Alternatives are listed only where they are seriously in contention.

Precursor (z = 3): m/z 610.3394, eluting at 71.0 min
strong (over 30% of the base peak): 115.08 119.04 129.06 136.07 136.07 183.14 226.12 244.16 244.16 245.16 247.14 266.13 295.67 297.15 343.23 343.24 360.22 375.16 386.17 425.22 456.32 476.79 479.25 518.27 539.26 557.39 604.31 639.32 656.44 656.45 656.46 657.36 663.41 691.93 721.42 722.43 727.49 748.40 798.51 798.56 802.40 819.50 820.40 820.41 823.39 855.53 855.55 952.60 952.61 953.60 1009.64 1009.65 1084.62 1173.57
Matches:
- AGSSSGPLYGPGAAVTIVPK (prob. 0.90)
Molecular formula: C82H133N21O26
Error: +12.7 ppm
Intensity explained: 19%
Backbone bonds with an ion: 7 of 19
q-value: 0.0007
Neutral mass: 1827.996 Da
Fragment ions: 244.16 [y2], 343.23 [y3], 456.32 [y4], 656.44 [y6], 798.51 [y8], 855.53 [y9], 476.79 [y10++], 1173.57 [b14], 639.32 [b8-H2O]

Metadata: This one is from Chlamydomonas reinhardtii. The proteins underwent trypsin digestion. Acquisition was done on TripleTOF 5600.